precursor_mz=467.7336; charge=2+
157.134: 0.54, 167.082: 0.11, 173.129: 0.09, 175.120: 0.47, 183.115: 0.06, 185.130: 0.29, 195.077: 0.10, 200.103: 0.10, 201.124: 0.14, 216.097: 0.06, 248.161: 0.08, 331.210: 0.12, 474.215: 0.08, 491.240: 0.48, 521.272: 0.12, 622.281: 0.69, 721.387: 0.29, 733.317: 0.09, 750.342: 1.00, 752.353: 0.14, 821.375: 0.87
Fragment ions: 175.120 = y1+ +R; 331.210 = y3+ +GV; 491.240 = y4+ +C(+57.02); 622.281 = y5+ +M; 750.342 = y6+ +Q; 821.375 = y7+ +A; 185.130 = b2+ +IA; 474.215 = y4-NH3+; 733.317 = y6-NH3+; 157.134 = a2+; 200.103 = int. AQ
Best hit: IAQMC(+57.02)GVR [0.99]
Modified residues: carbamidomethylation on C5; Molecular formula: C37H67N13O11S2; Precursor mass error: +0.2 ppm; Intensity explained: 80%; Bond coverage: 6 of 7; Precursor neutral mass: 933.453 Da; Stretches of unproven order: G6-V7

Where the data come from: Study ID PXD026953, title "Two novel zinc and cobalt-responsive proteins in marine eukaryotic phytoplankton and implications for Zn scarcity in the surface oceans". Proteolytic enzyme: trypsin. MS instrument: Q Exactive.